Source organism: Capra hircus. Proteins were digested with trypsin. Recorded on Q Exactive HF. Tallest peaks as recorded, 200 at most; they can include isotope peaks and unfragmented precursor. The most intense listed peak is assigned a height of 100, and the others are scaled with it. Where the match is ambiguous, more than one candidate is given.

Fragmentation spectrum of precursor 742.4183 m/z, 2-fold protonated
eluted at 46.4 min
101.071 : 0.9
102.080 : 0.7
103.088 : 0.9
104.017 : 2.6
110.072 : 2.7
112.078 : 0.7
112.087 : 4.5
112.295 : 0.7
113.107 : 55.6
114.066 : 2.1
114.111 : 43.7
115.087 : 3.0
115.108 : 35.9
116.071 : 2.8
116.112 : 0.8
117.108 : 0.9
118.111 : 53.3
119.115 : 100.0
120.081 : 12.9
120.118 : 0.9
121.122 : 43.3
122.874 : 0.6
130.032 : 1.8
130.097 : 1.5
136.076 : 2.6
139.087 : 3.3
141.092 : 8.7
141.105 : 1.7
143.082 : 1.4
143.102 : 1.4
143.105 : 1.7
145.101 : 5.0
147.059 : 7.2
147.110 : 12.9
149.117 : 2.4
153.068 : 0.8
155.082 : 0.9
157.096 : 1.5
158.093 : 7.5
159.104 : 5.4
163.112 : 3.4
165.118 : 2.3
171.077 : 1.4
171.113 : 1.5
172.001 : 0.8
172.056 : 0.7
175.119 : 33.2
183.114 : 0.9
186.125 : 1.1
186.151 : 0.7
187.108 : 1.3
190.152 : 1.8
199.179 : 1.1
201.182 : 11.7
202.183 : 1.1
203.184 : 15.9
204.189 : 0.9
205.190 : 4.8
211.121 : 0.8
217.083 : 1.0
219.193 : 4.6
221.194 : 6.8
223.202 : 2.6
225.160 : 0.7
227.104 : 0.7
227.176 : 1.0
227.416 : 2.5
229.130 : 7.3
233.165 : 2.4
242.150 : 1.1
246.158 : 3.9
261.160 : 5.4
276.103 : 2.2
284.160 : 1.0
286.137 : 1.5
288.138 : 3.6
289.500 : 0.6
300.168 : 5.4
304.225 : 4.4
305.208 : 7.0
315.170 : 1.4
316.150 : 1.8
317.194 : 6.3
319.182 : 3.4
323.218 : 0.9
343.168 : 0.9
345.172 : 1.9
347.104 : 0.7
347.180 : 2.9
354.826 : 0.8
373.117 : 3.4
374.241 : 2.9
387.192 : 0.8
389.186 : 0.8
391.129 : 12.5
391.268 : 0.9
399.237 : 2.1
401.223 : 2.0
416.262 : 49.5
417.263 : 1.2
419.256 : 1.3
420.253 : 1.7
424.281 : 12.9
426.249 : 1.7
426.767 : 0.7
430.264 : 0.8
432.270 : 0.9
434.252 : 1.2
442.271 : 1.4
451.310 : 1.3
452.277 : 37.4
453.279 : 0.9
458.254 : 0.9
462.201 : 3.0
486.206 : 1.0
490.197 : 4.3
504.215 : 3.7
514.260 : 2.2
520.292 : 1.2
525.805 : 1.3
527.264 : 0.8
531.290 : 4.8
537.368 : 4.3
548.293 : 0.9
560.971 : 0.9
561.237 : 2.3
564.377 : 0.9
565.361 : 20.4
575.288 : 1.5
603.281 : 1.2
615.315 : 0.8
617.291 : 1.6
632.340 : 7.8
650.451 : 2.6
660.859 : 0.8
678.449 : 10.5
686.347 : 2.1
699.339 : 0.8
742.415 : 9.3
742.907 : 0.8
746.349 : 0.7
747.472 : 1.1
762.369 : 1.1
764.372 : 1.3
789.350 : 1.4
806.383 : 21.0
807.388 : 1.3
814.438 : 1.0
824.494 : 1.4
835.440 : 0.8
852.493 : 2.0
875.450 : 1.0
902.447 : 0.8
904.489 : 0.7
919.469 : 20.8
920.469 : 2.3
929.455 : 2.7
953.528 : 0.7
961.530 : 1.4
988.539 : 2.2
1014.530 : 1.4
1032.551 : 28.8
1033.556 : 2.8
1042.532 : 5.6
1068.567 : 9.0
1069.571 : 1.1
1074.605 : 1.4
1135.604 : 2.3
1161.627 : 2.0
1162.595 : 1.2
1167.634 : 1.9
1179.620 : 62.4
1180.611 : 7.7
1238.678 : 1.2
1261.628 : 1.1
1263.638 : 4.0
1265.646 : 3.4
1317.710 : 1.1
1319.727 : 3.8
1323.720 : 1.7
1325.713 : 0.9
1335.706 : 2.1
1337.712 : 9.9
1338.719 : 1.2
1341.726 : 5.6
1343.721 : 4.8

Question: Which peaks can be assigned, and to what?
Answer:
175.119 y1 +R
246.158 y2 +A
317.194 y3 +A
416.262 y4 +V
531.290 y5 +D
632.340 y6 +T
806.383 y7 +C[Propionamide]
919.469 y8 +I
1032.551 y9 +L
452.277 b1 +[iTRAQ8plex]-F
565.361 b2 +L
678.449 b3 +I
852.493 b4 +C[Propionamide]
1068.567 b6 +TD
1167.634 b7 +V
1238.678 b8 +A
158.093 y1-NH3
229.130 y2-NH3
300.168 y3-NH3
399.237 y4-NH3
514.260 y5-NH3
615.315 y6-NH3
789.350 y7-NH3
902.447 y8-NH3
1014.530 y9-H2O
424.281 a1
537.368 a2
650.451 a3
742.415 parent²⁺
115.087 internal AA-CO
143.082 internal AA
171.113 internal VA
199.179 internal LI-CO
217.083 internal TD
227.176 internal LI
242.150 internal VAA
276.103 internal C[Propionamide]T
286.137 internal DVA
288.138 internal IC[Propionamide]
316.150 internal TDV
373.117 internal C[Propionamide]TD-H2O
389.186 internal IC[Propionamide]T
391.129 internal C[Propionamide]TD
401.223 internal LIC[Propionamide]
490.197 internal C[Propionamide]TDV
504.215 internal IC[Propionamide]TD
112.087 immonium R-NH3
113.107 tag reporter
114.111 tag reporter
115.108 tag reporter
116.112 tag reporter
117.108 tag reporter
118.111 tag reporter
119.115 tag reporter
120.118 tag reporter
121.122 tag reporter
417.263 y4 iso1
453.279 b1 iso1
807.388 y7 iso1
920.469 y8 iso1
1033.556 y9 iso1
1069.571 b6 iso1

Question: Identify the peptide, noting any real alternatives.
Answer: [iTRAQ8plex]-FLIC[Propionamide]TDVAAR (confidence 0.90)

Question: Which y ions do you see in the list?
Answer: y1, y2, y3, y4, y5, y6, y7, y8 and y9.

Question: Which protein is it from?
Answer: ATP-dependent RNA helicase (DDX1, A0A452E6Q6), residues 568 to 577; the same sequence is also encoded elsewhere (other genes: 2).